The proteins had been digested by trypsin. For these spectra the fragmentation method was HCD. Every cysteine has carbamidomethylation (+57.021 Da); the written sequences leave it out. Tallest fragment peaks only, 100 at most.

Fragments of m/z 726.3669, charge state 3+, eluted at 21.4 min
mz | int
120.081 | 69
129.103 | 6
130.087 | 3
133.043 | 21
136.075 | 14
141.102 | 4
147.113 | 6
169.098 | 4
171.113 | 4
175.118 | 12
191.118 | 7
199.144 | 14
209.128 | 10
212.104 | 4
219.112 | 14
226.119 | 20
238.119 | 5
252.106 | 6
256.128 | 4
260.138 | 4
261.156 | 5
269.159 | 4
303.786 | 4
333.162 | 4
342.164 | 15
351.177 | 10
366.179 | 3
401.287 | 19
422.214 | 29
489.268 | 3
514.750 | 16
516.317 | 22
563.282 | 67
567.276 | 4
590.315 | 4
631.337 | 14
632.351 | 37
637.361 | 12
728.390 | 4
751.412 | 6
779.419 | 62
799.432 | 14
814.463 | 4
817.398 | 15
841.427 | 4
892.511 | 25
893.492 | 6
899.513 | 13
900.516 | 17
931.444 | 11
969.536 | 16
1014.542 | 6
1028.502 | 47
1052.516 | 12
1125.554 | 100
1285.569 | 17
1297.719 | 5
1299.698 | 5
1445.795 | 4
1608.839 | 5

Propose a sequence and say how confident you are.
HNVAPIFICPPNADDDLLR
Assignment confidence: high, 99%

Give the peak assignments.
120.081 [Imm-F] | 133.043 [Imm-C(cam)] | 141.102 [internal AP-CO] | 169.098 [internal AP] | 171.113 [internal VA] | 175.118 [y1] | 212.104 [internal PN] | 252.106 [b2] | 260.138 [b5(2+)] | 333.162 [b3-H2O] | 351.177 [b3] | 401.287 [y3] | 422.214 [b4] | 514.750 [y9(2+)] | 516.317 [y4] | 563.282 [y10(2+)] | 631.337 [y5] | 632.351 [b6] | 779.419 [b7] | 817.398 [y7] | 892.511 [b8] | 931.444 [y8] | 1028.502 [y9] | 1052.516 [b9] | 1125.554 [y10] | 1285.569 [y11]